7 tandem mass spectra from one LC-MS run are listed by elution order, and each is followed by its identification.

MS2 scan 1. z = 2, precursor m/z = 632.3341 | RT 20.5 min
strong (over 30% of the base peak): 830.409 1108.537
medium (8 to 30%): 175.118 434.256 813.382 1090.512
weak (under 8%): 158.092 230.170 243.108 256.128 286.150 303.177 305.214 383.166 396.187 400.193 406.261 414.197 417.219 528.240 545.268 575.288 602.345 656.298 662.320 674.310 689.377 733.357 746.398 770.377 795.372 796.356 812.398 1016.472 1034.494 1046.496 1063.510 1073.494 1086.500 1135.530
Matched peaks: 175.118 [y1 +R] | 303.177 [y2 +Q] | 417.219 [y3 +N] | 575.288 [y5 +GT] | 662.320 [y6 +S] | 733.357 [y7 +A] | 830.409 [y8 +P] | 434.256 [b1 +(tmtpro)-E] | 602.345 [b3 +PA] | 689.377 [b4 +S] | 746.398 [b5 +G] | 158.092 [y1-17] | 286.150 [y2-17] | 400.193 [y3-17] | 812.398 [y8-18] | 813.382 [y8-17] | 406.261 [a1] | 256.128 [PAS internal] | 414.197 [PASGT internal] | 528.240 [PASGTN internal] | 305.214 [intact tag]
What it could be: {"(tmtpro)-EPASGTNQR": "99%"}
Mods: a TMTpro tag on the N-terminus; Calculated monoisotopic mass: 1262.6540 Da; Share of listed intensity explained: 41%; Backbone bonds with an ion: 8 of 8; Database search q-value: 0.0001

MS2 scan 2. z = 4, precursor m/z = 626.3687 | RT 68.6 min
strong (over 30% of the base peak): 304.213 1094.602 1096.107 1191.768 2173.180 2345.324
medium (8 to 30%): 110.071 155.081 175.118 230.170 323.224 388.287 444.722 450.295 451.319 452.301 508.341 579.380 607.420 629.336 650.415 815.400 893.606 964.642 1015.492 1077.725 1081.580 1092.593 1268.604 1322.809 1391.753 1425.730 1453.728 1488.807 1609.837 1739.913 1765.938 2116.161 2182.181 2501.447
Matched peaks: 175.118 [y1 +R] | 607.420 [y2 +K(tmtpro)] | 304.213 [y2^2+] | 1081.580 [y6] | 1425.730 [y9 +NMV] | 1609.837 [y11 +AI] | 1765.938 [y13 +GV] | 893.606 [b3 +(tmtpro)-K(tmtpro)GV] | 964.642 [b4 +A] | 1077.725 [b5 +I] | 1191.768 [b6 +N] | 1322.809 [b7 +M]
What it could be: {"(tmtpro)-K(tmtpro)GVAINMVTEEDK(tmtpro)R": "99%"}
Mods: a TMTpro tag on the N-terminus, a TMTpro tag on K1 and a TMTpro tag on K13; Calculated monoisotopic mass: 2501.4457 Da; Share of listed intensity explained: 32%; Backbone bonds with an ion: 9 of 13; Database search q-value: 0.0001

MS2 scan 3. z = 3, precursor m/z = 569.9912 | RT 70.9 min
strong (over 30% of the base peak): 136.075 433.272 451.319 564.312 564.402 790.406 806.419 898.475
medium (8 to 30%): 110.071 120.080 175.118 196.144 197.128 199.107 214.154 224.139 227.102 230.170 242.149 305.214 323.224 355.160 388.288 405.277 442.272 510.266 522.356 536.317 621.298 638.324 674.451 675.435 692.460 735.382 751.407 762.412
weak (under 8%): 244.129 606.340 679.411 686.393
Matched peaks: 451.319 [y1 +K(tmtpro)] | 564.402 [y2 +L] | 692.460 [y3 +Q] | 433.272 [b1 +(tmtpro)-Q] | 564.312 [b2 +M] | 790.406 [b4 +PE] | 674.451 [y3-18] | 675.435 [y3-17] | 405.277 [a1] | 536.317 [a2] | 762.412 [a4] | 199.107 [PE-28 internal] | 214.154 [QL-28 internal] | 227.102 [PE internal] | 242.149 [QL internal] | 355.160 [PEQ internal] | 305.214 [intact tag]
What it could be: {"(tmtpro)-QMPEPEQLK(tmtpro)": "99%"}
Mods: a TMTpro tag on the N-terminus and a TMTpro tag on K9; Calculated monoisotopic mass: 1706.9522 Da; Share of listed intensity explained: 57%; Backbone bonds with an ion: 6 of 8; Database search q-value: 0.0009

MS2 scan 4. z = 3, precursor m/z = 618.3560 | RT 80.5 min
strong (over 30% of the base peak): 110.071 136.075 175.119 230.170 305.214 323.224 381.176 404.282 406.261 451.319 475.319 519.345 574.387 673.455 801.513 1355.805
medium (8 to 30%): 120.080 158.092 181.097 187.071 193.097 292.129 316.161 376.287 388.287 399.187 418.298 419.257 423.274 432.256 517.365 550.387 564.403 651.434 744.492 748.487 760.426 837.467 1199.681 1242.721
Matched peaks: 451.319 [y1 +K(tmtpro)] | 564.403 [y2 +L] | 419.257 [b1 +(tmtpro)-N] | 760.426 [b4 +LNN] | 305.214 [intact tag]
What it could be: {"(tmtpro)-NLNNC(cam)LQQLK(tmtpro)": "90%"}
Mods: a TMTpro tag on the N-terminus, carbamidomethylation on C5 and a TMTpro tag on K10; Calculated monoisotopic mass: 1852.0486 Da; Share of listed intensity explained: 16%; Backbone bonds with an ion: 4 of 9; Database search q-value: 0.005

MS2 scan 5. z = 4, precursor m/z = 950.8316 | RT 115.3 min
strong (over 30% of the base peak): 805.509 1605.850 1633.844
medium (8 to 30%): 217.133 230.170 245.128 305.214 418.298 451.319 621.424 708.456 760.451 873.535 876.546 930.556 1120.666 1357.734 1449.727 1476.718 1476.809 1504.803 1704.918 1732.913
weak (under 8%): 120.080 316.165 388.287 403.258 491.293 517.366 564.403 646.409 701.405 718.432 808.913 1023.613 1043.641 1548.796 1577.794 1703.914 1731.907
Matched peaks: 451.319 [y1 +K(tmtpro)] | 418.298 [b1 +(tmtpro)-I] | 517.366 [b2 +V] | 646.409 [b3 +E] | 760.451 [b4 +N] | 873.535 [b5 +L] | 930.556 [b6 +G] | 1043.641 [b7 +I] | 120.080 [imm F] | 305.214 [intact tag]
What it could be: {"(tmtpro)-IVENLGILTGPQLFSLNK(tmtpro)EELK(tmtpro)K(tmtpro)": "90%"}
Mods: a TMTpro tag on the N-terminus, a TMTpro tag on K18, a TMTpro tag on K22 and a TMTpro tag on K23; Calculated monoisotopic mass: 3799.2969 Da; Share of listed intensity explained: 21%; Backbone bonds with an ion: 8 of 22; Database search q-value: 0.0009

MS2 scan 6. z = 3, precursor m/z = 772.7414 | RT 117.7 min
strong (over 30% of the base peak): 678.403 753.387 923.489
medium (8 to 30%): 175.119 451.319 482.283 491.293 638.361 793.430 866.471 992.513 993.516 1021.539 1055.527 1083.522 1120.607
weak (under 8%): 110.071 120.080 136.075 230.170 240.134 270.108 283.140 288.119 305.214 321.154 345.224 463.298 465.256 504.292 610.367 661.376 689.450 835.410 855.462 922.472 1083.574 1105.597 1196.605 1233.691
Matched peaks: 175.119 [y1 +R] | 345.224 [y3 +GI] | 482.283 [y4 +H] | 678.403 [y6 +PV] | 793.430 [y7 +D] | 922.472 [y8 +E] | 1021.539 [y9 +V] | 1120.607 [y10 +V] | 1233.691 [y11 +L] | 491.293 [b1 +(tmtpro)-W] | 638.361 [b2 +F] | 753.387 [b3 +D] | 866.471 [b4 +I] | 923.489 [b5 +G] | 1083.522 [b6 +C(cam)] | 1196.605 [b7 +L] | 465.256 [y4-17] | 661.376 [y6-17] | 463.298 [a1] | 610.367 [a2] | 1055.527 [a6] | 504.292 [PVHGI internal] | 110.071 [imm H] | 120.080 [imm F] | 305.214 [intact tag]
What it could be: {"(tmtpro)-WFDIGC(cam)LVVEDPVHGIR": "99%"}
Mods: a TMTpro tag on the N-terminus and carbamidomethylation on C6; Calculated monoisotopic mass: 2315.2057 Da; Share of listed intensity explained: 85%; Backbone bonds with an ion: 14 of 16; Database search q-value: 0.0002

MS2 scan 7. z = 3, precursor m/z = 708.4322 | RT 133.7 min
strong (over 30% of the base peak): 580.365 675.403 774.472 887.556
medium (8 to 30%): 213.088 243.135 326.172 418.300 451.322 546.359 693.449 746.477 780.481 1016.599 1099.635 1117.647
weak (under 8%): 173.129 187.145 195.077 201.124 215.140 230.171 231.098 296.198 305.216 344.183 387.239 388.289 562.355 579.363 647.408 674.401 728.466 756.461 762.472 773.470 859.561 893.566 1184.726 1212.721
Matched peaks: 451.322 [y1 +K(tmtpro)] | 580.365 [y2 +E] | 693.449 [y3 +L] | 780.481 [y4 +S] | 893.566 [y5 +L] | 418.300 [b1 +(tmtpro)-L] | 546.359 [b2 +Q] | 675.403 [b3 +E] | 774.472 [b4 +V] | 887.556 [b5 +I] | 1016.599 [b6 +E] | 1117.647 [b7 +T] | 562.355 [y2-18] | 762.472 [y4-18] | 756.461 [b4-18] | 1099.635 [b7-18] | 1212.721 [b8-18] | 647.408 [a3] | 746.477 [a4] | 859.561 [a5] | 173.129 [LS-28 internal] | 187.145 [TL-28 internal] | 201.124 [LS internal] | 213.088 [ET-18 internal] | 215.140 [TL internal] | 231.098 [ET internal] | 243.135 [IE internal] | 326.172 [IET-18 internal] | 344.183 [IET internal] | 305.216 [intact tag]
What it could be: {"(tmtpro)-LQEVIETLLSLEK(tmtpro)": "99%"}
Mods: a TMTpro tag on the N-terminus and a TMTpro tag on K13; Calculated monoisotopic mass: 2122.2746 Da; Share of listed intensity explained: 94%; Backbone bonds with an ion: 12 of 12; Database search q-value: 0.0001

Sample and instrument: Source species: Mus musculus. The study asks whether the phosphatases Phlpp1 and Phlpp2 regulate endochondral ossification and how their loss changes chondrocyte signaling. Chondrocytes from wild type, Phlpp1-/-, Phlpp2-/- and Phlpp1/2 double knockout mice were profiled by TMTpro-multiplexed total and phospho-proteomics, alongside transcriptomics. Sample conditions: material: chondrocytes; extract: total protein (unenriched); fraction: 12. Protease used: trypsin. Tandem mass spectra were obtained on Orbitrap Fusion Lumos.